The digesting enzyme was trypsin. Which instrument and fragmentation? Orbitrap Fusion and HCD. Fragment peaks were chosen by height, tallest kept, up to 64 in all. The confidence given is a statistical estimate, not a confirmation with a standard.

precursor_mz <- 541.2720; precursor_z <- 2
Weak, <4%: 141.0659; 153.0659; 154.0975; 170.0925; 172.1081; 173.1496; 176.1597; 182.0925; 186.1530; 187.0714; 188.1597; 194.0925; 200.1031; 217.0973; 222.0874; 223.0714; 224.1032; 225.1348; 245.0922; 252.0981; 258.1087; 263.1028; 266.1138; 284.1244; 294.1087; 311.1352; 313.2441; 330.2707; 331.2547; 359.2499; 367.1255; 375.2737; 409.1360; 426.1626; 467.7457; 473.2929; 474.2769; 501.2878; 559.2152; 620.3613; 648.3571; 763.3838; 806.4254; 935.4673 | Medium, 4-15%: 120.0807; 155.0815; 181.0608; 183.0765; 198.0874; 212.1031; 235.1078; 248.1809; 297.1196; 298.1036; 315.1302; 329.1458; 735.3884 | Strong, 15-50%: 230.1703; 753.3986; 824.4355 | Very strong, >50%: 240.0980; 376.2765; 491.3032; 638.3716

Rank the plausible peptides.
#1 (ac)-SQADFDK(tmt), probability 99%

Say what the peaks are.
{"120.0807": "imm F", "172.1081": "int QA-28", "187.0714": "int AD", "200.1031": "int QA", "230.1703": "cleaved tag", "235.1078": "int DF-28", "240.0980": "b2-18", "258.1087": "b2", "263.1028": "int DF", "311.1352": "b3-18", "315.1302": "int QAD", "329.1458": "b3", "359.2499": "y1-17", "376.2765": "y1", "426.1626": "b4-18", "467.7457": "y6-18^2", "473.2929": "y2-18", "474.2769": "y2-17", "491.3032": "y2", "620.3613": "y3-18", "638.3716": "y3", "735.3884": "y4-18", "753.3986": "y4", "806.4254": "y5-18", "824.4355": "y5", "935.4673": "y6-17"}